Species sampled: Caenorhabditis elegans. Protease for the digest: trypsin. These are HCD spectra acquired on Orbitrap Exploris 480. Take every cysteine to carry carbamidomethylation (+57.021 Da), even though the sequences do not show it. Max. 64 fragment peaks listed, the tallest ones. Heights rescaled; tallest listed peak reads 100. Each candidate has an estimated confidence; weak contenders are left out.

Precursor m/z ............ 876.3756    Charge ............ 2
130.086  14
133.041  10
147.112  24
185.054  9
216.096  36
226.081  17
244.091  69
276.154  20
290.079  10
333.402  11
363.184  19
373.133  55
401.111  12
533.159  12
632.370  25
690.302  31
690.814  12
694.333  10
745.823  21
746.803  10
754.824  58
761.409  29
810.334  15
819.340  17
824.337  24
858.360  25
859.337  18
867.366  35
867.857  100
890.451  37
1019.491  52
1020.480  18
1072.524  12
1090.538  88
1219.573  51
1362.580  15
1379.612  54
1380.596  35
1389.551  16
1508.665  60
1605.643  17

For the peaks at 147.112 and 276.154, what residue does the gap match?
The match is glutamate (E): gap 129.042, residue mass 129.043.

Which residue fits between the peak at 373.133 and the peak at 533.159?
The gap amounts to 160.026; the matching residue is cysteine (C) with carbamidomethylation at residue mass 160.031.

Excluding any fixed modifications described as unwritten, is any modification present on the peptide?
No.

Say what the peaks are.
y_1+ +K (147.112); y_2+ +E (276.154); y_3+ +S (363.184); y_5+ +RL (632.370); y_6+ +E (761.409); y_7+ +E (890.451); y_8+ +E (1019.491); y_9+ +A (1090.538); y_10+ +E (1219.573); y_11+ +C (1379.612); y_11++ (690.302); y_12+ +E (1508.665); y_12++ (754.824); y_13++ +E (819.340); b_2+ +NE (244.091); b_3+ +E (373.133); b_4+ +C (533.159); b_11+ (1389.551); b_13+ +SE (1605.643); y_1-NH3+ (130.086); y_9-H2O+ (1072.524); y_11-NH3+ (1362.580); y_12-H2O++ (745.823); y_13-H2O++ (810.334); b_2-H2O+ (226.081); a_2+ (216.096); p-H2O++ (867.366); p-NH3++ (867.857); internal EC (290.079); imm(C(cam)) (133.041)

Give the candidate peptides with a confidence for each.
NEECEAEEERLSEK
Posterior probability: 0.99
Other contenders: -

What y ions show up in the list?
y1, y2, y3, y5, y6, y7, y8, y9, y10, y11, y12 and y13.

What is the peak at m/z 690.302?
The peak at m/z 690.302 is assigned to y_11++, which represents the last 11 residues (CEAEEERLSEK), charge 2+.

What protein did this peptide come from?
Vitellogenin-1 (vit-1, P55155), residues 1475 to 1488 (not unique: other genes encoding it, 1).